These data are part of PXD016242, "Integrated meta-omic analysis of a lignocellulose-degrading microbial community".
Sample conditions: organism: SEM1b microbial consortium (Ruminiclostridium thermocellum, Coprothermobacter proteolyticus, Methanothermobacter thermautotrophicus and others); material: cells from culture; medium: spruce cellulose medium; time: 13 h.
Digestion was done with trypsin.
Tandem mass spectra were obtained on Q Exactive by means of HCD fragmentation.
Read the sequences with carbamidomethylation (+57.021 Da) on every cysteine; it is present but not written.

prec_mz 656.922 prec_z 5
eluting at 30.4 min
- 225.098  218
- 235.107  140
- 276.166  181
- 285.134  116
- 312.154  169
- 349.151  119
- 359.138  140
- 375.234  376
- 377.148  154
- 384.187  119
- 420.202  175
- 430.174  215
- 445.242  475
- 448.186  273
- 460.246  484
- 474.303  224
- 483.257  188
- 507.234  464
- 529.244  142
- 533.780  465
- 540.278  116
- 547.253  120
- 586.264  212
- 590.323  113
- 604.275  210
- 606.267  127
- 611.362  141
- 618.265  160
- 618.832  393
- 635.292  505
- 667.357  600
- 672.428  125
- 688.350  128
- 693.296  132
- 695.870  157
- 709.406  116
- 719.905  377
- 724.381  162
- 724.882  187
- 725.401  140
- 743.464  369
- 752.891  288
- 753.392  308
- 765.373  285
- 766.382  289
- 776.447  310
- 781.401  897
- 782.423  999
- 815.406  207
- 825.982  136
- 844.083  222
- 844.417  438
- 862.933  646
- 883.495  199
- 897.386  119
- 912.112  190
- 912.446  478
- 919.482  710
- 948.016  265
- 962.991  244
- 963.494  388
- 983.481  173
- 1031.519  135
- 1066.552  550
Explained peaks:
y2	276.166
y3	375.234
y4	474.303
y5	611.362
y6	725.401
y7	782.423
y8	919.482
y8(2+)	460.246
y9	1066.552
y9(2+)	533.780
y10(2+)	590.323
y11(2+)	618.832
y12(2+)	667.357
y12(3+)	445.242
y13(2+)	695.870
y14(2+)	724.381
y14(3+)	483.257
y15(2+)	752.891
y16(2+)	781.401
y17(2+)	862.933
y19(2+)	962.991
y20(2+)	1031.519
y24(3+)	844.083
y26(3+)	912.112
b4	377.148
b5	448.186
b6	547.253
b7	604.275
b4-H2O	359.138
b5-CH4SO	384.187
b5-H2O	430.174
b6-H2O	529.244
b7-CH4SO	540.278
b7-H2O	586.264
a4	349.151
int(SH)	225.098
int(FS)	235.107
int(FH)	285.134
y14(2+)+i	724.882
y15(2+)+i	753.392
y24(3+)+i	844.417
y26(3+)+i	912.446
y19(2+)+i	963.494
Proposed peptides:
  AM(+15.99)GTAVGFSFFSHSIYGGGGPGIFHGNHVVTR (prob. 99%)
Modifications: oxidation on M2 | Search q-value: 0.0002 | Source protein: Methyl-coenzyme M reductase II subunit beta (mrtB, P21111) | Taxon: Methanothermobacter thermautotrophicus | Precursor neutral mass: 3279.574 Da